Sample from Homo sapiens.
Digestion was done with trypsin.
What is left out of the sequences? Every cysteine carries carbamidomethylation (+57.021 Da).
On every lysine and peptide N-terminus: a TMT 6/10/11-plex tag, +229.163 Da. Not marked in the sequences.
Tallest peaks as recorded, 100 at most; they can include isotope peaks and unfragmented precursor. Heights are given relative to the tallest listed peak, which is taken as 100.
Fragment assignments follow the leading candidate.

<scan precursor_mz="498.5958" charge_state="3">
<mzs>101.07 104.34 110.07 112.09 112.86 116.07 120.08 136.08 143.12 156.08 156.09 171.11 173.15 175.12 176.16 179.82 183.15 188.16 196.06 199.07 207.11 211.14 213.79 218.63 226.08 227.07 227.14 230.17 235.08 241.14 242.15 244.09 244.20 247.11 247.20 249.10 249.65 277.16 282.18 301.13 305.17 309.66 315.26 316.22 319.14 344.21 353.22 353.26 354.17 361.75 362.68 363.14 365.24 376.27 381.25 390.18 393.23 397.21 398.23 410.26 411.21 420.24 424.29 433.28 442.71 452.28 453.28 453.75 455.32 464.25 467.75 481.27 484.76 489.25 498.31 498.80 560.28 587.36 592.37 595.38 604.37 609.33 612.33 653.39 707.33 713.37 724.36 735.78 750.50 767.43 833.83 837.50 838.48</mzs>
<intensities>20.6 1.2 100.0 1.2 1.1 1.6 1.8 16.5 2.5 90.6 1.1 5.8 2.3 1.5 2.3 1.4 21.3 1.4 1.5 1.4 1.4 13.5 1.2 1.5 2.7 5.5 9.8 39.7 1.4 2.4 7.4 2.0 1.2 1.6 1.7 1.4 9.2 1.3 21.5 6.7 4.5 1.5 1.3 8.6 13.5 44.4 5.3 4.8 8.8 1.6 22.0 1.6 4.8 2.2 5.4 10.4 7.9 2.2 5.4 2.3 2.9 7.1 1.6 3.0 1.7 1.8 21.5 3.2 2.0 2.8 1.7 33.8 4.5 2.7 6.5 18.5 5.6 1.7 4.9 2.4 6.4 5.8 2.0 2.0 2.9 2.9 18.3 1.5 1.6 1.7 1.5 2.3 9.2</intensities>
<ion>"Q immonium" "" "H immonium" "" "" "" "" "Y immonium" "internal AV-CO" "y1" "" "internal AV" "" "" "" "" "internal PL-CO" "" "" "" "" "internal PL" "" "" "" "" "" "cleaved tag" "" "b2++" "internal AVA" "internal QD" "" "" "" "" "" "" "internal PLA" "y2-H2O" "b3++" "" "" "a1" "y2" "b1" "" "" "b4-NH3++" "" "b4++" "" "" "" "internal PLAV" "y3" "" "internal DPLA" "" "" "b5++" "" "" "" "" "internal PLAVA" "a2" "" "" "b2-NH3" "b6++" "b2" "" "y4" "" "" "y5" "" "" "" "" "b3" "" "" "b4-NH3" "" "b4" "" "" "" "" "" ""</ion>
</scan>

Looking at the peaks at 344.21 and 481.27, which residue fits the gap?
Difference 137.06, in line with histidine (H) (residue mass 137.06).

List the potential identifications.
NHQDPLAVAYH, 99%

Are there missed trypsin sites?
Missed cleavages: none.

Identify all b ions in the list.
b1, b2, b3, b4, b5 and b6.

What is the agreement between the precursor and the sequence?
The theoretical value, m/z 498.5948, yields a relative error of +2.0 ppm.